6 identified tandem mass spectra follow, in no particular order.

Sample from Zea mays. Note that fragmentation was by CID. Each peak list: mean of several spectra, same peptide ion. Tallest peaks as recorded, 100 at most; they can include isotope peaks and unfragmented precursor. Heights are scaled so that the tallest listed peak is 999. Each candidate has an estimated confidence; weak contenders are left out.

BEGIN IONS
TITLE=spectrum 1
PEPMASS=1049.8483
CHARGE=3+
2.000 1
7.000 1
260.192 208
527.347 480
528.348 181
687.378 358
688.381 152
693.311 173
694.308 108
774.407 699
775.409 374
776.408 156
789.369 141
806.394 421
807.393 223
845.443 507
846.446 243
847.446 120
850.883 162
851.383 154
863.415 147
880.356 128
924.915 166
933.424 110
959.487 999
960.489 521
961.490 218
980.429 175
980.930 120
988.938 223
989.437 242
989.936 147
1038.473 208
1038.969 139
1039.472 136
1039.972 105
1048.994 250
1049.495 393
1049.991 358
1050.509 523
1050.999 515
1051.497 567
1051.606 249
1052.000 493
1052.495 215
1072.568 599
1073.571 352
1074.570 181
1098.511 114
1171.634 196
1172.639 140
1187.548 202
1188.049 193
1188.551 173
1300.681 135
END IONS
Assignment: FLSSSGNLGSFTQTTDGFEVLNASC[Carbamidomethyl]PAVLK
Chance of being right: 90%
Molecular formula: C138H215N35O47S
Peak identities: 260.192 = y2, 527.347 = y5, 687.378 = y6, 774.407 = y7, 845.443 = y8, 959.487 = y9, 1072.568 = y10, 1171.634 = y11, 1300.681 = y12, 693.311 = b7, 806.394 = b8, 863.415 = b9, 789.369 = b8-NH3, 933.424 = b10-NH3, 528.348 = y5 M+1, 688.381 = y6 M+1, 694.308 = b7 M+1, 775.409 = y7 M+1, 776.408 = y7 M+2, 807.393 = b8 M+1, 846.446 = y8 M+1, 847.446 = y8 M+2, 960.489 = y9 M+1, 961.490 = y9 M+2, 1073.571 = y10 M+1, 1074.570 = y10 M+2, 1172.639 = y11 M+1

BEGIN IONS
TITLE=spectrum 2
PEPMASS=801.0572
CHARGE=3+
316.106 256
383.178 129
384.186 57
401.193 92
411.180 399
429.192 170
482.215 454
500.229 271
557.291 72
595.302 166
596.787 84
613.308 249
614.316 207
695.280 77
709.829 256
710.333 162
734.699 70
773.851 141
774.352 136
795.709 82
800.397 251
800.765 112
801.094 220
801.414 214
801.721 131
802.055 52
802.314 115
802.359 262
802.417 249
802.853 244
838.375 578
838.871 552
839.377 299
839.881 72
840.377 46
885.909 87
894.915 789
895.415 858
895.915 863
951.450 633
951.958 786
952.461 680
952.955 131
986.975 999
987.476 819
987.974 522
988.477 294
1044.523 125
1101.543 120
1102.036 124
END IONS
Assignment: EADIAILEEPEHLNWYHHGK
Chance of being right: 90%
Molecular formula: C109H157N29O33
Peak identities: 773.851 = y12++, 838.375 = y13++, 894.915 = y14++, 951.450 = y15++, 986.975 = y16++, 316.106 = b3, 429.192 = b4, 500.229 = b5, 613.308 = b6, 885.909 = y14-H2O++, 411.180 = b4-H2O, 482.215 = b5-H2O, 595.302 = b6-H2O, 401.193 = a4, 774.352 = y12++ M+1, 838.871 = y13++ M+1, 839.377 = y13++ M+2, 839.881 = y13++ M+3, 895.415 = y14++ M+1, 895.915 = y14++ M+2, 951.958 = y15++ M+1, 952.461 = y15++ M+2, 952.955 = y15++ M+3, 987.476 = y16++ M+1, 987.974 = y16++ M+2, 988.477 = y16++ M+3

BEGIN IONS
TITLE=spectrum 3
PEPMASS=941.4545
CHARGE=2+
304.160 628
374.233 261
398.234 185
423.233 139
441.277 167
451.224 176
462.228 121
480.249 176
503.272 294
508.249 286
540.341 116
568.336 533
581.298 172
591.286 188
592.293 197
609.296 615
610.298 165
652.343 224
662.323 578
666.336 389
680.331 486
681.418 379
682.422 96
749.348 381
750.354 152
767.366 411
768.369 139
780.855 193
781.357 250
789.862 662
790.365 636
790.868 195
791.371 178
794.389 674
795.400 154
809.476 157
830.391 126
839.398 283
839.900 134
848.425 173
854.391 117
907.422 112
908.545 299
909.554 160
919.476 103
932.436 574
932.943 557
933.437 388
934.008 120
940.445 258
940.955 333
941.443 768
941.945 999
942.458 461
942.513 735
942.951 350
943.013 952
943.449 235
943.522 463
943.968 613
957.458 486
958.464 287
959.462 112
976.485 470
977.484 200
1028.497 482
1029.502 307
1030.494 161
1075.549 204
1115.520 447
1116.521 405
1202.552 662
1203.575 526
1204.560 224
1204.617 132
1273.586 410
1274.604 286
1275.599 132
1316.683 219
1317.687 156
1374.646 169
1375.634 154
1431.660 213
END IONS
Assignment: GFVFGTASSAYQYEGAVK
Chance of being right: 99%
Molecular formula: C87H124N20O27
Peak identities: 374.233 = y4, 503.272 = y5, 666.336 = y6, 794.389 = y7, 957.458 = y8, 1028.497 = y9, 1115.520 = y10, 1202.552 = y11, 1273.586 = y12, 1374.646 = y13, 1431.660 = y14, 789.862 = y15++, 839.398 = y16++, 304.160 = b3, 451.224 = b4, 508.249 = b5, 609.296 = b6, 680.331 = b7, 767.366 = b8, 854.391 = b9, 780.855 = y15-H2O++, 781.357 = y15-NH3++, 830.391 = y16-H2O++, 591.286 = b6-H2O, 662.323 = b7-H2O, 749.348 = b8-H2O, 907.422 = b10-H2O, 423.233 = a4, 480.249 = a5, 581.298 = a6, 652.343 = a7, 932.436 = p-H2O++, 941.443 = p++, 610.298 = b6 M+1, 750.354 = b8-H2O M+1, 768.369 = b8 M+1, 790.365 = y15++ M+1, 790.868 = y15++ M+2, 791.371 = y15++ M+3, 795.400 = y7 M+1, 839.900 = y16++ M+1, 932.943 = p-H2O++ M+1, 933.437 = p-H2O++ M+2, 941.945 = p++ M+1, 942.458 = p++ M+2, 942.951 = p++ M+3, 958.464 = y8 M+1, 959.462 = y8 M+2, 1029.502 = y9 M+1, 1030.494 = y9 M+2, 1116.521 = y10 M+1, 1203.575 = y11 M+1, 1204.560 = y11 M+2, 1274.604 = y12 M+1, 1275.599 = y12 M+2, 1375.634 = y13 M+1

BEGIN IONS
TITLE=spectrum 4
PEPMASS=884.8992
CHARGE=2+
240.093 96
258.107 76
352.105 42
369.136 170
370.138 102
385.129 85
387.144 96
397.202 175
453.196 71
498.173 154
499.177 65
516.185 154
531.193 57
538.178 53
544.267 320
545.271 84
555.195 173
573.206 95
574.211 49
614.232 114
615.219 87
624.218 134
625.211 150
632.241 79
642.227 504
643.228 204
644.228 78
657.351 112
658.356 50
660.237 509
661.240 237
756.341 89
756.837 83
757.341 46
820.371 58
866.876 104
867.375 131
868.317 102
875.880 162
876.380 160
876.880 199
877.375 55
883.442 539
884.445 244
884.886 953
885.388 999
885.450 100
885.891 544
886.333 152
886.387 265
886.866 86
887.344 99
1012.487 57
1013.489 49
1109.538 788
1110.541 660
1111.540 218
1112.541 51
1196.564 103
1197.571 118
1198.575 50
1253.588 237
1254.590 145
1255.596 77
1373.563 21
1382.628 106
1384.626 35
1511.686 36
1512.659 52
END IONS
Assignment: EQEEGSPEPEIFSYK
Chance of being right: 99%
Molecular formula: C78H113N17O30
Peak identities: 397.202 = y3, 544.267 = y4, 657.351 = y5, 1012.487 = y8, 1109.538 = y9, 1196.564 = y10, 1253.588 = y11, 1382.628 = y12, 1511.686 = y13, 756.341 = y13++, 820.371 = y14++, 258.107 = b2, 387.144 = b3, 516.185 = b4, 573.206 = b5, 660.237 = b6, 240.093 = b2-H2O, 369.136 = b3-H2O, 498.173 = b4-H2O, 555.195 = b5-H2O, 642.227 = b6-H2O, 868.317 = b8-H2O, 632.241 = a6, 875.880 = p-H2O++, 884.886 = p++, 453.196 = int(PEPE), 499.177 = b4-H2O M+1, 545.271 = y4 M+1, 574.211 = b5 M+1, 643.228 = b6-H2O M+1, 644.228 = b6-H2O M+2, 658.356 = y5 M+1, 661.240 = b6 M+1, 756.837 = y13++ M+1, 757.341 = y13++ M+2, 876.380 = p-H2O++ M+1, 876.880 = p-H2O++ M+2, 877.375 = p-H2O++ M+3, 885.388 = p++ M+1, 885.891 = p++ M+2, 886.387 = p++ M+3, 1013.489 = y8 M+1, 1110.541 = y9 M+1, 1111.540 = y9 M+2, 1112.541 = y9 M+3, 1197.571 = y10 M+1, 1198.575 = y10 M+2, 1254.590 = y11 M+1, 1255.596 = y11 M+2

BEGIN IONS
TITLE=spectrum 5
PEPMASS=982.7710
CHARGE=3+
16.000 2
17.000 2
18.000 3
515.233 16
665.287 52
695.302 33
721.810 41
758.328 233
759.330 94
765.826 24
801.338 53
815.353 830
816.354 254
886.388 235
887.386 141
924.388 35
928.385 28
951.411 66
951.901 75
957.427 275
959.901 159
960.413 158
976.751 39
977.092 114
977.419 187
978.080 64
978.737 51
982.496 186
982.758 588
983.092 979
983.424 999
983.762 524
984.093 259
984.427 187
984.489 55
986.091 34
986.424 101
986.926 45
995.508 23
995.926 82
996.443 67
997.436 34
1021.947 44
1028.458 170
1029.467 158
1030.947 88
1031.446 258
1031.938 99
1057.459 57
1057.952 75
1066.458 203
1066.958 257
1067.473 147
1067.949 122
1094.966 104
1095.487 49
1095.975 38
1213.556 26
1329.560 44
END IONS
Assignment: EPKPEDEASTSFAASADNAAAAGPADDGGAR
Chance of being right: 90%
Molecular formula: C120H184N36O51
Peak identities: 758.328 = y8, 815.353 = y9, 886.388 = y10, 957.427 = y11, 1028.458 = y12, 1213.556 = y14, 695.302 = b13++, 924.388 = b18++, 959.901 = b19++, 1030.947 = b21++, 1066.458 = b22++, 1094.966 = b23++, 721.810 = b14-H2O++, 765.826 = b15-NH3++, 801.338 = b16-NH3++, 986.424 = b20-H2O++, 1021.947 = b21-H2O++, 1057.459 = b22-H2O++, 976.751 = p-H2O+++, 977.092 = p-NH3+++, 982.758 = p+++, 759.330 = y8 M+1, 816.354 = y9 M+1, 887.386 = y10 M+1, 960.413 = b19++ M+1, 977.419 = p-NH3+++ M+1, 983.092 = p+++ M+1, 983.424 = p+++ M+2, 983.762 = p+++ M+3, 986.926 = b20-H2O++ M+1, 1029.467 = y12 M+1, 1057.952 = b22-H2O++ M+1, 1066.958 = b22++ M+1, 1067.473 = b22++ M+2

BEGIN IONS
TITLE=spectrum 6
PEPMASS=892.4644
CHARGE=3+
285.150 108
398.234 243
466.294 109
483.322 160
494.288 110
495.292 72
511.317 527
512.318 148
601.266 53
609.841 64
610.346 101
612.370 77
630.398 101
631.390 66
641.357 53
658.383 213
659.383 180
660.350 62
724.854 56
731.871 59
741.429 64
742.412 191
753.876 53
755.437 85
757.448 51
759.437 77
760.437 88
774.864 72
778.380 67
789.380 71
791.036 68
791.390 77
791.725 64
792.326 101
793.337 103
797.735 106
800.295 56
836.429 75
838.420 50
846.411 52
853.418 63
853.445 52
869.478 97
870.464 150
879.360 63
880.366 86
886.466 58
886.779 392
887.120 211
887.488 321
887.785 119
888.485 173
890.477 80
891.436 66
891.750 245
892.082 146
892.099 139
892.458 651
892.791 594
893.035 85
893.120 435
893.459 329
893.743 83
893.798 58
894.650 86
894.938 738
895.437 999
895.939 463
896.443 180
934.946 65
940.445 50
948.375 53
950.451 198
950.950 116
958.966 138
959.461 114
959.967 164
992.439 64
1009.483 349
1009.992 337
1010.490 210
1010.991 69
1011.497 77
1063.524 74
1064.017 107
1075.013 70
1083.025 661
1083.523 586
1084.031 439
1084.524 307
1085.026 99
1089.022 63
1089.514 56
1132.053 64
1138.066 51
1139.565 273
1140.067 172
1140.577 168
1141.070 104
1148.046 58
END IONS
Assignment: GLNLLFTQPNDEDPLNHEAAVVLR
Chance of being right: 99%
Molecular formula: C118H187N33O38
Peak identities: 757.448 = y7, 609.841 = y11++, 731.871 = y13++, 789.380 = y14++, 846.411 = y15++, 894.938 = y16++, 958.966 = y17++, 1009.483 = y18++, 1083.025 = y19++, 1139.565 = y20++, 797.735 = y21+++, 285.150 = b3, 398.234 = b4, 511.317 = b5, 658.383 = b6, 759.437 = b7, 887.488 = b8, 959.967 = b17++, 950.451 = y17-NH3++, 494.288 = b5-NH3, 641.357 = b6-NH3, 741.429 = b7-H2O, 742.412 = b7-NH3, 869.478 = b8-H2O, 870.464 = b8-NH3, 483.322 = a5, 630.398 = a6, 886.466 = p-H2O+++, 886.779 = p-NH3+++, 892.458 = p+++, 495.292 = b5-NH3 M+1, 512.318 = b5 M+1, 659.383 = b6 M+1, 887.120 = p-NH3+++ M+1, 888.485 = b8 M+1, 892.791 = p+++ M+1, 893.120 = p+++ M+2, 893.459 = p+++ M+3, 895.437 = y16++ M+1, 895.939 = y16++ M+2, 896.443 = y16++ M+3, 950.950 = y17-NH3++ M+1, 959.461 = y17++ M+1, 1009.992 = y18++ M+1, 1010.490 = y18++ M+2, 1010.991 = y18++ M+3, 1083.523 = y19++ M+1, 1084.031 = y19++ M+2, 1084.524 = y19++ M+3, 1140.067 = y20++ M+1, 1140.577 = y20++ M+2, 1141.070 = y20++ M+3